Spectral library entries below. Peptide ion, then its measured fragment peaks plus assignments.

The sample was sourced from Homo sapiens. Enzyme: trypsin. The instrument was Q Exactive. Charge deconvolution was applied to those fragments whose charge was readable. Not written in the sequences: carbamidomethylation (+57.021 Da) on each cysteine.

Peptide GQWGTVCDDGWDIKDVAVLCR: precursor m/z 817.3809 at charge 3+
169.061	29	b2-NH3+
170.061	3	?
173.128	4	int(TV-CO)
175.119	16	y1+
183.113	2	int(TV-H2O)
186.087	55	b2+
201.124	3	int(TV)
226.155	4	?
227.082	4	?
233.164	5	?
240.134	9	?
242.186	4	int(IK)
243.134	3	?
244.108	8	int(WG)
244.165	23	?
260.106	2	int(VC)
270.123	2	?
276.064	5	int(CD)
287.178	3	?
318.121	2	y2-NH3+
319.090	3	?
327.145	13	int(WGT-H2O)
335.148	10	y2+
343.233	3	?
345.155	5	int(WGT)
348.342	2	?
355.140	4	b3-NH3+
372.166	3	b3+
390.130	20	?
391.091	5	int(CDD)
400.159	2	?
408.139	18	?
426.216	3	?
426.386	2	?
429.190	4	b4+
448.110	3	int(CDDG)
448.232	24	y3+
480.770	8	y8++
490.161	3	int(VCDD)
495.194	3	?
521.223	10	?
530.229	2	b5+
547.303	12	y4+
594.259	2	?
607.342	2	?
618.336	32	y5+
634.192	3	?
687.861	4	y11++
703.306	8	?
713.041	4	?
717.407	31	y6+
719.288	4	?
731.208	3	?
744.336	3	?
749.217	4	?
750.017	4	?
773.891	14	y13++
774.383	15	?
788.369	9	?
832.433	60	y7+
851.412	5	?
902.909	5	y15-NH3++
950.482	8	?
960.529	29	y8+
970.003	4	?
970.519	3	?
1039.994	34	y18++
1069.063	32	?
1073.615	43	y9+
1079.522	10	?
1149.074	5	?
1188.641	30	y10+
1270.638	3	?
1374.715	3	y11+
1431.744	42	y12+
1546.750	8	y13+
1661.792	22	y14+
1674.787	11	?
1821.828	100	y15+
1920.877	43	y16+
2021.950	29	y17+
2060.947	19	y18-H2O+
2078.960	55	y18+
2265.043	32	y19+
Confidence in the match: 99%

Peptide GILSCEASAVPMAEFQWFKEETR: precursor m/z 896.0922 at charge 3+
201.105	2	int(PM-CO)
201.123	2	int(LS)
212.103	3	int(ASA-H2O)
229.100	2	int(PM)
230.112	2	int(ASA)
248.070	4	int(SC)
276.165	4	y2+
284.196	4	b3+
290.080	3	int(CE)
300.137	3	int(PMA)
301.188	1	?
341.144	2	?
361.116	4	int(CEA)
371.228	2	b4+
377.112	3	int(SCE)
405.208	2	y3+
429.179	2	int(PMAE)
430.138	2	?
448.147	2	int(SCEA)
534.250	3	y4+
588.208	2	?
618.255	2	?
662.346	3	y5+
809.412	5	y6+
841.391	2	y13-NH3++
899.429	5	y14++
995.498	4	y7+
1123.556	6	y8+
1270.633	4	y9+
1399.667	4	y10+
1470.700	9	y11+
1698.792	100	y13+
1868.904	2	y15+
1955.945	7	y16+
2026.970	6	y17+
2156.013	3	y18+
2403.086	3	y20+
Confidence in the match: 99%